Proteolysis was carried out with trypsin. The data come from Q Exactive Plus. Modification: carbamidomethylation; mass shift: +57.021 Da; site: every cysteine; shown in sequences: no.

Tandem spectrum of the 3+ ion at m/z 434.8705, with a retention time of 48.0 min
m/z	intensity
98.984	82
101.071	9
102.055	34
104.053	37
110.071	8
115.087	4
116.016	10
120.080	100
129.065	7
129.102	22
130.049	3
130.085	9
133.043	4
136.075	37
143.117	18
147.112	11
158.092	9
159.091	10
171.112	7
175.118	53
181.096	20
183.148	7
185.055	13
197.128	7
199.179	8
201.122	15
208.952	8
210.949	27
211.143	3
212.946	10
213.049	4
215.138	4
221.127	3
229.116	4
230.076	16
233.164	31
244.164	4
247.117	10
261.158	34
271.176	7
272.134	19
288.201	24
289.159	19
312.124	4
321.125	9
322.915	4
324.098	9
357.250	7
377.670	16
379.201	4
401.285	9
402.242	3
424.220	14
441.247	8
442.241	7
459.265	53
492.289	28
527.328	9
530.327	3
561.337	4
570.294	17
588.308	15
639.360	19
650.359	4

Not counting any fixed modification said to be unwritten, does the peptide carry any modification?
Modifications to report: none.

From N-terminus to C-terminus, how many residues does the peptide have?
Residues: 10.

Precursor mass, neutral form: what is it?
Using (m/z − 1.00728) × 3, the mass is 1301.590 Da.

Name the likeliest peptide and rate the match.
FLYCMEGINR (confidence 99%)

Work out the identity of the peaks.
102.055 imm E, 104.053 imm M, 120.080 imm F, 133.043 imm C(cam), 136.075 imm Y, 143.117 GI-CO internal, 158.092 y1-NH3, 171.112 GI internal, 175.118 y1, 233.164 a2, 261.158 b2, 272.134 y2-NH3, 289.159 y2, 324.098 YC internal, 402.242 y3, 424.220 b3, 442.241 y4-NH3, 459.265 y4, 570.294 y5-H2O, 588.308 y5

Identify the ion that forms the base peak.
What appears at m/z 120.080 is imm F, namely the immonium ion of phenylalanine.

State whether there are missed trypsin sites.
None.

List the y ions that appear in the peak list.
y1, y2, y3, y4 and y5.